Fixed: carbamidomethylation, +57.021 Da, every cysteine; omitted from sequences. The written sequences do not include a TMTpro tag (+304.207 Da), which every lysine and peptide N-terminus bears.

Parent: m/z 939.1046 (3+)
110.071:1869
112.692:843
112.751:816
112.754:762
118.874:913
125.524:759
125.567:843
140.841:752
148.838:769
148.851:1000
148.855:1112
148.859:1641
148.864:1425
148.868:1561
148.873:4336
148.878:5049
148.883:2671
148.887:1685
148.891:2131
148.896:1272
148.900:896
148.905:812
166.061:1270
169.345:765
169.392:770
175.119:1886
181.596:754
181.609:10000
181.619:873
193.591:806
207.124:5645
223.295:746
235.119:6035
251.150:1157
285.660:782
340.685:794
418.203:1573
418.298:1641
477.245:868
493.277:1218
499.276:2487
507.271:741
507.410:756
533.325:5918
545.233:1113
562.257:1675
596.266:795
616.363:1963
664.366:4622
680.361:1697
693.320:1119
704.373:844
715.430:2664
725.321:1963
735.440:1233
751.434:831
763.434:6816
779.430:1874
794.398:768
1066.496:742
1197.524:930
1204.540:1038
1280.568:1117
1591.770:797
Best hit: LDMVPHLETDM(ox)M(ox)QGGVYGSGGER, 65% / LDM(ox)VPHLETDM(ox)MQGGVYGSGGER, 20% / none of these, 15%
Too few site-determining ions to place the modification firmly.
From protein: A-kinase anchor protein 8-like (AKAP8L, Q9ULX6)
Taxon: Homo sapiens
Peak annotations (best match): 763.434 is b4, 533.325 is b2, 664.366 is b3, 499.276 is b6^2+, 725.321 is y7, 175.119 is y1, 110.071 is H immonium, 562.257 is y6, 418.298 is b1, 418.203 is y4, 735.440 is a4, 693.320 is int(PHLETD), 545.233 is y6-NH3, 477.245 is int(PHLE), 1066.496 is y11

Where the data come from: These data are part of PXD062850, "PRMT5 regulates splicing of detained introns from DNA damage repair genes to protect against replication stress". Organism of origin: Homo sapiens. Protease for the digest: trypsin. The mass spectrometer used was Orbitrap Eclipse, with HCD as the fragmentation method.